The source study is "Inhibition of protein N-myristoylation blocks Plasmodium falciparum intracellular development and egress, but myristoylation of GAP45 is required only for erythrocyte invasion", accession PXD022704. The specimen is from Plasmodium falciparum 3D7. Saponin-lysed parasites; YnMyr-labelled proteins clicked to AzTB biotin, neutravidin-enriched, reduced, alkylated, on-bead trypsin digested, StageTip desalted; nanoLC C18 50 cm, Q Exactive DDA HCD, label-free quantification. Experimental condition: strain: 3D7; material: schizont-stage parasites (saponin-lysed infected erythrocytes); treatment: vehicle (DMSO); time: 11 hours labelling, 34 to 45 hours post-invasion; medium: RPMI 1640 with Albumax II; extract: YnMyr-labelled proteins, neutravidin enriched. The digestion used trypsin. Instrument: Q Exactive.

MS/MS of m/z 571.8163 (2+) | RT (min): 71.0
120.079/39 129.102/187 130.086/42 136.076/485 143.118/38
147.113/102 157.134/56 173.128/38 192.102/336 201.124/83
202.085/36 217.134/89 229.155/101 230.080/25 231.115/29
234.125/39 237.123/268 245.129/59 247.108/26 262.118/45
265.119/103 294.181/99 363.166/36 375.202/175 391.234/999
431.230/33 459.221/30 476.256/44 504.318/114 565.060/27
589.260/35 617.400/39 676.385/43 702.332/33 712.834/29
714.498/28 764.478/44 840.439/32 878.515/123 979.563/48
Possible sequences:
  YTNFLIPFK (99%)
PTMs: none; Formula: C58H83N11O13; Bonds covered: 8 of 8; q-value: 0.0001; Source protein: Secreted ookinete protein, putative (PF3D7_0108700, Q8I255); Residues: 481-489; Measured neutral mass: 1141.618 Da; Residues whose order the peaks leave open: none
Annotated peaks: y1 = 147.113; y2 = 294.181; y3 = 391.234; y4 = 504.318; y5 = 617.400; y6 = 764.478; y7 = 878.515; y8 = 979.563; b2 = 265.119; y1-H2O = 129.102; y1-NH3 = 130.086; b2-H2O = 247.108; a2 = 237.123; int. PF-CO = 217.134; int. NF-CO = 234.125; int. PF = 245.129; int. NF = 262.118; int. TNF = 363.166; int. NFL = 375.202; immonium F = 120.079; immonium Y = 136.076